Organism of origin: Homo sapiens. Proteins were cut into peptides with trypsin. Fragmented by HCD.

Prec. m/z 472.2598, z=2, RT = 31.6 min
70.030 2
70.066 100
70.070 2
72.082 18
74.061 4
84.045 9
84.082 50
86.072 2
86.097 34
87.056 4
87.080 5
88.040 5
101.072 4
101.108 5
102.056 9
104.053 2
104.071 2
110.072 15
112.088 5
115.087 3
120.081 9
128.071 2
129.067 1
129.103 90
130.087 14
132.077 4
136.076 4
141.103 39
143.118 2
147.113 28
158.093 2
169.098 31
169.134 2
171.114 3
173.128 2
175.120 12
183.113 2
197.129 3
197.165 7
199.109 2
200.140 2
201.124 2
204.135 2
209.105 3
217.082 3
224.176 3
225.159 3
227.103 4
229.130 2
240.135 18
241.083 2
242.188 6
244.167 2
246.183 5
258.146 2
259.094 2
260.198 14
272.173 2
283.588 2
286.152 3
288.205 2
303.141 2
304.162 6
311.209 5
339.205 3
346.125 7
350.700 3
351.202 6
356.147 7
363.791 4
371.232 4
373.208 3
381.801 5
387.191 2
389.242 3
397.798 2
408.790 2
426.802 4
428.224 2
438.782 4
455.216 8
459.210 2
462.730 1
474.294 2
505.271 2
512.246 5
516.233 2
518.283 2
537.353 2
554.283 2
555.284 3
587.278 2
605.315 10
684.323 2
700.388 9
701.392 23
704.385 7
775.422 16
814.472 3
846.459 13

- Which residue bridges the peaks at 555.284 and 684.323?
  The step is 129.039; glutamate (E) has residue mass 129.043 and matches it.

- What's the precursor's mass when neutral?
  The neutral mass is 942.505 Da, from (m/z − 1.00728) × 2.

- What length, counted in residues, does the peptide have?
  Its length is 9 residues.

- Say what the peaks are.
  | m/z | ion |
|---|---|
| 147.11 | y1 |
| 260.20 | y2 |
| 389.24 | y3 |
| 518.28 | y4 |
| 605.32 | y5 |
| 704.39 | y6 |
| 775.42 | y7 |
| 846.46 | y8 |
| 169.10 | b2 |
| 240.14 | b3 |
| 339.21 | b4 |
| 555.28 | b6 |
| 684.32 | b7 |
| 129.10 | y1-H2O |
| 130.09 | y1-NH3 |
| 242.19 | y2-H2O |
| 371.23 | y3-H2O |
| 141.10 | a2 |
| 311.21 | a4 |
| 143.12 | int AV-CO |
| 171.11 | int AV |
| 217.08 | int SE |
| 241.08 | int EE-H2O |
| 258.15 | int AVS |
| 259.09 | int EE |
| 346.13 | int SEE |
| 387.19 | int AVSE |
| 459.21 | int SEEL |
| 70.07 | immonium P |
| 72.08 | immonium V |
| 84.05 | immonium E-H2O |
| 84.08 | immonium K-NH3 |
| 86.10 | immonium L/I |
| 101.11 | immonium K |
| 102.06 | immonium E |

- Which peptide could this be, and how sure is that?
  PAAVSEELK (confidence 0.99)

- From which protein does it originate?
  TELO2-interacting protein 1 homolog (TTI1, O43156), residues 112 to 120.

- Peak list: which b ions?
  b2, b3, b4, b6 and b7.

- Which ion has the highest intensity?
  m/z 70.066 is immonium P: the immonium ion of proline.

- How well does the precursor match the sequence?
  From the calculated m/z, 472.2584, an error of +3.0 ppm follows.